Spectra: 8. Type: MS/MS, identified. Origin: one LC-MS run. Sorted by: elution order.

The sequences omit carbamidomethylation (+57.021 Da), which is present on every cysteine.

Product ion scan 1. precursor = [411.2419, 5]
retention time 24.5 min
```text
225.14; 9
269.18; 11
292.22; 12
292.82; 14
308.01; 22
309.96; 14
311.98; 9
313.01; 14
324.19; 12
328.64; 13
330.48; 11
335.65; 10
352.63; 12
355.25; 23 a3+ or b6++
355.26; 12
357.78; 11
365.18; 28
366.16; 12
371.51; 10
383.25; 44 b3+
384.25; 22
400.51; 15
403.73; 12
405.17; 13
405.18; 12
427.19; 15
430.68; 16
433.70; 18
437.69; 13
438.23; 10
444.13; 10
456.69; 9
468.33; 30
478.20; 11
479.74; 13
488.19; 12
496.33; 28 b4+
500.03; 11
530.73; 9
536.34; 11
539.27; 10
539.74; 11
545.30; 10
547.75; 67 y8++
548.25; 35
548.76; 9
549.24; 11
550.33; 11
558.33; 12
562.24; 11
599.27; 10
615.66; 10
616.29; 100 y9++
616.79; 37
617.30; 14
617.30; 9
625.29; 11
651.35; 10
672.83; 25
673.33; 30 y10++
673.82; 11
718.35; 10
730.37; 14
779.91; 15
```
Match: RIILVLIHSHNRYVYR 0.90
Mass error: -8.4 ppm
Explained intensity: 27%

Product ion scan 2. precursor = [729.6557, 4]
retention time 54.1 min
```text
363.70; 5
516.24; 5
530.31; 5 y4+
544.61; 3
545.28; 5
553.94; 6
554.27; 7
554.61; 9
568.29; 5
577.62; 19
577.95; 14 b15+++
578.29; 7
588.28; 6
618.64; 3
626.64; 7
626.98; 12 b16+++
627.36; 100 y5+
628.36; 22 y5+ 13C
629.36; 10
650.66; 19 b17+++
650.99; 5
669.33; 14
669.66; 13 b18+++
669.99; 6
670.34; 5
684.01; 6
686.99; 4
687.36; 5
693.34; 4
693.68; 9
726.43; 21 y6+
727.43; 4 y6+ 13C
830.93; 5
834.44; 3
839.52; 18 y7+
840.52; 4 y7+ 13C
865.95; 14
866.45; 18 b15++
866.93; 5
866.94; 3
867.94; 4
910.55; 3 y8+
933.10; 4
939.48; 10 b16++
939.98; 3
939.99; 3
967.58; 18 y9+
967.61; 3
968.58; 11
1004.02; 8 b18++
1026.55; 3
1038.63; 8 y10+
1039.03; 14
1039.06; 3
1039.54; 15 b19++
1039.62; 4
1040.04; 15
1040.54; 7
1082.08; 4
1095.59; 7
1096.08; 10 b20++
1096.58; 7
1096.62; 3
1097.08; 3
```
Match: FRVSEVFHGRLAM(+15.99)LAFAGALVPELLR 0.90
Mass error: -2.3 ppm
Explained intensity: 53%

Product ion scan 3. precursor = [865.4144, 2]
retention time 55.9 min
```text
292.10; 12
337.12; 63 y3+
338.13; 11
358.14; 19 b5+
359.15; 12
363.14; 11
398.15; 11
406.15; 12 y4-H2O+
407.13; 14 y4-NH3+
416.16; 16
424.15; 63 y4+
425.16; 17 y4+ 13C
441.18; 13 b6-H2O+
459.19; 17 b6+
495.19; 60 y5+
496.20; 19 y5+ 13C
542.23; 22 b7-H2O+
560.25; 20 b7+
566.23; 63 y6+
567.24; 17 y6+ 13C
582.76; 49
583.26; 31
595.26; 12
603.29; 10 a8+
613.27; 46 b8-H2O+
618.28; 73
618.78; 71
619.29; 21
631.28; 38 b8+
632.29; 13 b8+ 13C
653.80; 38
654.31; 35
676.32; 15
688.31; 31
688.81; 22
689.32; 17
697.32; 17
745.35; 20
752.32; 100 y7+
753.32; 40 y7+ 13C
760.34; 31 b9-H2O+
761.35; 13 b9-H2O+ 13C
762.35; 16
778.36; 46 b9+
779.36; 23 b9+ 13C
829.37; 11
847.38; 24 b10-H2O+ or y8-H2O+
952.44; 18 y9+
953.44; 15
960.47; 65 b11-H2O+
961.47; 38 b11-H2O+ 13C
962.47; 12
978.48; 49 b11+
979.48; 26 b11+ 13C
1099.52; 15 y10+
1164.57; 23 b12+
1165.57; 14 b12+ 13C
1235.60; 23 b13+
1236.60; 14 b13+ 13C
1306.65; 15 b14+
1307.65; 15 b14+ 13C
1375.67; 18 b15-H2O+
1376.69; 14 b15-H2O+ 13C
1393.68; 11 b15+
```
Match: TGAGATTAFSIWAASFGN 0.99
Mass error: +2.0 ppm
Explained intensity: 67%

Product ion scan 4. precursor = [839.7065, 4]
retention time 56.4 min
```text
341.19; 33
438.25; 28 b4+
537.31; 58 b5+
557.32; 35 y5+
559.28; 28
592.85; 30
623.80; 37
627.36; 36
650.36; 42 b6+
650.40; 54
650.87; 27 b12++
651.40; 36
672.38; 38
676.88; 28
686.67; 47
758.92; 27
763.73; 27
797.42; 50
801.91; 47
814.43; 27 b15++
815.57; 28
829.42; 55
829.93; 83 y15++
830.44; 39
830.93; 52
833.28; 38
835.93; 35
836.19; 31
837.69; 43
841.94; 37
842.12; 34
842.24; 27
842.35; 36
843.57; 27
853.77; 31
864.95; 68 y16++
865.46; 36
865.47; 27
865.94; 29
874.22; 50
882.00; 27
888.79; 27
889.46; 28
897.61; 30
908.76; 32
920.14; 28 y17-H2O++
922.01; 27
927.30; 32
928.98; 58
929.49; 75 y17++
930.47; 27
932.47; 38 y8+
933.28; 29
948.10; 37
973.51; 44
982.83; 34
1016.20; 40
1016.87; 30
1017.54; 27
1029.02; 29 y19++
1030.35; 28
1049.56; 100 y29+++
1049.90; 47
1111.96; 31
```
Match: PLVQVLKISSFSAEQAGEILEIAM(+15.99)DIKANPK 0.90
Mass error: -4.2 ppm
Explained intensity: 26%

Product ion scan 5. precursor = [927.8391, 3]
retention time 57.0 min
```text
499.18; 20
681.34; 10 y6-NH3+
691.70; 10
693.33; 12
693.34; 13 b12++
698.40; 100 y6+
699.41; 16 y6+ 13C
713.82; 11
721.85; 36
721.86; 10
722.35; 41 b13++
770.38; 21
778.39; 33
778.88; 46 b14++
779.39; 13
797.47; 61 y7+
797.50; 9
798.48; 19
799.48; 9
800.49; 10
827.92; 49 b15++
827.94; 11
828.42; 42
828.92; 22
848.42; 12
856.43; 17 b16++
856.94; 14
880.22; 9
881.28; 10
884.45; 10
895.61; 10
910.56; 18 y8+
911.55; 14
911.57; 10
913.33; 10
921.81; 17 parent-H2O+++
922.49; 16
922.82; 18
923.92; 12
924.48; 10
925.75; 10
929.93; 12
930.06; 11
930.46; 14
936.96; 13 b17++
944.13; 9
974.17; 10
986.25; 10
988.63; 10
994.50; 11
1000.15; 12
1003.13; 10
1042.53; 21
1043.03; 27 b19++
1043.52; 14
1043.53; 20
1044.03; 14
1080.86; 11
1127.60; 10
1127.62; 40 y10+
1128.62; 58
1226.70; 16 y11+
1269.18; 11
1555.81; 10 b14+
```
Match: QGEIINGRWAM(+15.99)LGIVGCIVPELLAR 0.90
Mass error: +4.5 ppm
Explained intensity: 41%

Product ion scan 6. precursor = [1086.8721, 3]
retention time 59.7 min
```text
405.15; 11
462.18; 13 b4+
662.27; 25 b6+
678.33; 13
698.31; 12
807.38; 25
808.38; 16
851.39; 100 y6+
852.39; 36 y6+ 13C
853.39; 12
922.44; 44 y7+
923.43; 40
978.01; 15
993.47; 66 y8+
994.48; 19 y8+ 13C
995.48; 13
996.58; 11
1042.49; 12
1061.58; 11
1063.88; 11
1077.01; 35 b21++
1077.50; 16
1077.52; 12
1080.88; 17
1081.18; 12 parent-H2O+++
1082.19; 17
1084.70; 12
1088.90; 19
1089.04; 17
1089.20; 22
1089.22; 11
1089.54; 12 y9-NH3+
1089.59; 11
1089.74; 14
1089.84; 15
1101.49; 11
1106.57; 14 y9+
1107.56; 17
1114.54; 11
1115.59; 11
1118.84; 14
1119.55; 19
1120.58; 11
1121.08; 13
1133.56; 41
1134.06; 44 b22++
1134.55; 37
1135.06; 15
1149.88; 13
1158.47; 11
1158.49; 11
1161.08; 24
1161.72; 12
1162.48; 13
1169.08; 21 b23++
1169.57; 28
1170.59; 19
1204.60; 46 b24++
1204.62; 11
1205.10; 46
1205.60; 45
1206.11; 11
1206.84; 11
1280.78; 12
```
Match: GAWFEAGDSVDGLKLGFIAM(+15.99)AIAAPTEYWR 0.90
Mass error: +2.7 ppm
Explained intensity: 36%

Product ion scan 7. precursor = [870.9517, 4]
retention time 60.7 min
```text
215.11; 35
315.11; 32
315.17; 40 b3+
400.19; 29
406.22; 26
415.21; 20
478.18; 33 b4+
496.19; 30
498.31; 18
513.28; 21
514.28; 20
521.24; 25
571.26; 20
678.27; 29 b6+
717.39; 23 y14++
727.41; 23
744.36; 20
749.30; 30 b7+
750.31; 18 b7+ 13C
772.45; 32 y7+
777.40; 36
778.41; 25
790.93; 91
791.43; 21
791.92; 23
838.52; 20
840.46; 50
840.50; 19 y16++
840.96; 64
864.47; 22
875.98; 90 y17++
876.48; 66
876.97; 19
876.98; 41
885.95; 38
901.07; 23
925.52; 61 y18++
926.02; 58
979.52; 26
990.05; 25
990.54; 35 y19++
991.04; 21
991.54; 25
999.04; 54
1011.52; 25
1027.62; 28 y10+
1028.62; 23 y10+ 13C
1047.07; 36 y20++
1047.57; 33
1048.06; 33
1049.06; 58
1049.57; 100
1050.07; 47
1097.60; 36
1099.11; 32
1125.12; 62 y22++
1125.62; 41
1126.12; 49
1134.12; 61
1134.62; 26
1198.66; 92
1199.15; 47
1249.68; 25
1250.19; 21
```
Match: GAWYEAAQNAGIGVNEVAVFTAAYGVVEVARGLK 0.99
Mass error: -1.7 ppm
Explained intensity: 24%

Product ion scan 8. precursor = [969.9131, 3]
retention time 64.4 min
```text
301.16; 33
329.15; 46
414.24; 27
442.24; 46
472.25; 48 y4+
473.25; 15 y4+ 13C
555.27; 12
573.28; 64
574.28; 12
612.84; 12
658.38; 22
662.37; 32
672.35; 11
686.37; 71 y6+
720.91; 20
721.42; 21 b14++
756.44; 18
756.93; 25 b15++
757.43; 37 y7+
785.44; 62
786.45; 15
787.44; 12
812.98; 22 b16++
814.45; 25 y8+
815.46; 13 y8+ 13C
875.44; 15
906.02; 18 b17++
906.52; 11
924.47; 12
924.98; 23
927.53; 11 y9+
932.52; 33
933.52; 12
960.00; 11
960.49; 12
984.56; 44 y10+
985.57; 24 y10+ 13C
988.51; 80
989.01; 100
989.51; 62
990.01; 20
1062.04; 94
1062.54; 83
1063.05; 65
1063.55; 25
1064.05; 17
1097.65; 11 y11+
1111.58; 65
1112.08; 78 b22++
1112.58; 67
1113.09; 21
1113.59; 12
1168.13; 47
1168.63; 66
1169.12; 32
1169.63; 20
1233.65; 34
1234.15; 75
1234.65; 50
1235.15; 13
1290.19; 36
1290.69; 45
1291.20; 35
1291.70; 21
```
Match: RPVATSVFLLGTVVAIWLGIGATLPIDK 0.85; alternatively something unlisted 0.15
Mass error: +6.1 ppm
Explained intensity: 21%

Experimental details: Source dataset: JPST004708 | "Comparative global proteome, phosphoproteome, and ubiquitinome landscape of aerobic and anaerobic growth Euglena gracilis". The material is from Euglena gracilis. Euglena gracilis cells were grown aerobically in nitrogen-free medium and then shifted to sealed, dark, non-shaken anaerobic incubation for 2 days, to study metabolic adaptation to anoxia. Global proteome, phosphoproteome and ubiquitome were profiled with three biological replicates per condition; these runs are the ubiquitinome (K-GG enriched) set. Guanidine lysis, reduction/alkylation, methanol/chloroform precipitation, Trypsin/Lys-C digestion; K-epsilon-GG peptide immunoaffinity enrichment; nanoElute 2 LC with timsTOF HT, 60 min DDA, FragPipe search. Conditions of this sample: strain: NIES-48; material: cells; treatment: aerobic; medium: nitrogen-free modified Cramer-Myers medium pH 3.5; extract: K-epsilon-GG ubiquitin remnant peptide enrichment; method: timsTOF HT, 60 min gradient, DDA. Proteolytic enzyme: trypsin. The fragment scans are low resolution (about ±0.5 m/z).